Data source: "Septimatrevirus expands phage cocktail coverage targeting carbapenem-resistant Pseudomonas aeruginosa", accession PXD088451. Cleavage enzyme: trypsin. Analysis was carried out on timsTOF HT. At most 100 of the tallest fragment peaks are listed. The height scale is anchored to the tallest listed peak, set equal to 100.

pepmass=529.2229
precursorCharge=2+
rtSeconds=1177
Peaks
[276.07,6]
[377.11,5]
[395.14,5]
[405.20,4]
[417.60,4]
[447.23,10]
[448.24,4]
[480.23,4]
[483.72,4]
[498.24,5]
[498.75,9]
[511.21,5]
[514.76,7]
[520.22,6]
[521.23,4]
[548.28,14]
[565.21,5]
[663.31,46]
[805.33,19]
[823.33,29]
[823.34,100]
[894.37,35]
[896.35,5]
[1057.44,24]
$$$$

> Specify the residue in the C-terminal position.
It is arginine (R).

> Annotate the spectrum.
y4 = 447.23, y5 = 548.28, y6 = 663.31, y7 = 823.34, y8 = 894.37, b3 = 395.14, y7-H2O = 805.33, parent-H2O²⁺ = 520.22, parent = 1057.44, internal C[Carbamidomethyl]D = 276.07

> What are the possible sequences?
YAC[Carbamidomethyl]DTTGNR, probability 99%

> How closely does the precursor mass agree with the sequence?
The theoretical m/z is 529.2220, which gives an error of +1.7 ppm.

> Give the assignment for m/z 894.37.
Peak at m/z 894.37, assigned y8: the last 8 residues (ACDTTGNR), charge 1+.

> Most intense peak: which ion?
The identity of the m/z 823.34 peak is y7: the last 7 residues (CDTTGNR), charge 1+.